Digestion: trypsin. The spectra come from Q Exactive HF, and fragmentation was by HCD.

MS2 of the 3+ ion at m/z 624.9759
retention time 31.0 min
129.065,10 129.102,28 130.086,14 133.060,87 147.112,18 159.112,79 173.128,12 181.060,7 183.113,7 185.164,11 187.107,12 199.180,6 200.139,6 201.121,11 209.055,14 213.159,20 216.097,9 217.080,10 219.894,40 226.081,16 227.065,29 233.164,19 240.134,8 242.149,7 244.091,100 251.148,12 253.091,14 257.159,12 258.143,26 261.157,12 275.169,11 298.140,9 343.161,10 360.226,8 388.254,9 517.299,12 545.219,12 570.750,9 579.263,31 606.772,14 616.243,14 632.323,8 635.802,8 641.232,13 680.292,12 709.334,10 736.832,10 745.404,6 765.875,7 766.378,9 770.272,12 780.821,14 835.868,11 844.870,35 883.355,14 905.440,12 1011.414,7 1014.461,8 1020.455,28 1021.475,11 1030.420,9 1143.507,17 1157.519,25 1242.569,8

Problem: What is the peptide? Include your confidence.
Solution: DQVLFIHDC(cam)LDELQK
P(correct): 99%
Close rivals: nothing close

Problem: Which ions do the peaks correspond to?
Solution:
y_1-H2O 129.10
y_1-NH3 130.09
y_1 147.11
a_2 216.10
b_2-H2O 226.08
b_2-NH3 227.07
b_2 244.09
y_2-H2O 257.16
y_2-NH3 258.14
y_2 275.17
b_3 343.16
internal VLF 360.23
y_3 388.25
y_4 517.30
y_9-NH3++ 570.75
y_9++ 579.26
y_5 632.32
y_10++ 635.80
y_11++ 709.33
y_6 745.40
y_12++ 765.88
y_12++ 13C 766.38
y_7 905.44
y_8 1020.46
y_9 1157.52

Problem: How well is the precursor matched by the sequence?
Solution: With a calculated m/z of 624.9769, the error comes to -1.5 ppm.

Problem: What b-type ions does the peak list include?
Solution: b2 and b3.